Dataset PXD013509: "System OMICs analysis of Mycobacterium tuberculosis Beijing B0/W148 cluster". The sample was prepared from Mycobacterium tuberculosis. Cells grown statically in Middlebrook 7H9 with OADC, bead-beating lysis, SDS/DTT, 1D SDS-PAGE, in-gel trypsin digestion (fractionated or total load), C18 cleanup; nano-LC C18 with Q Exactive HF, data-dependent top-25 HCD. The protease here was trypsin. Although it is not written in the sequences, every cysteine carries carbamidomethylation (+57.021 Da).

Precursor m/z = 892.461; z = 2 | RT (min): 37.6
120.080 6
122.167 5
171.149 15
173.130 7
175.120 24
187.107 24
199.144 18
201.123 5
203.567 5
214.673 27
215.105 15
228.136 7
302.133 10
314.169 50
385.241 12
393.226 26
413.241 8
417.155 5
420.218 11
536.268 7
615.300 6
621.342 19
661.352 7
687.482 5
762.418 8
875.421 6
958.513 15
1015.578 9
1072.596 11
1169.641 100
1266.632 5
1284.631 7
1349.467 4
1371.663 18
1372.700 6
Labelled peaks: 175.120 y(1) +R, 420.218 y(4) +STG, 661.352 y(7) +AAV, 762.418 y(8) +T, 958.513 y(10) +PV, 1169.641 y(13) +PGG, 1284.631 y(14) +D, 1371.663 y(15) +S, 199.144 b(2) +VV, 314.169 b(3) +D, 413.241 b(4) +V, 615.300 b(6) +SD, 1266.632 y(14)-H2O, 171.149 a(2), 385.241 a(4), 173.130 internal VT-CO, 187.107 internal VS, 201.123 internal VT, 302.133 internal DVS
ID: VVDVSDPGGPVTAAVSTGR
Estimated probability: 0.99
Modifications: none
Formula: C75H126N22O28
Calculated mass: 1782.9112 Da
Intensity explained: 68%
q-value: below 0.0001
Order not shown by the fragments: P7-G9, P10-V11, A13-V15, S16-G18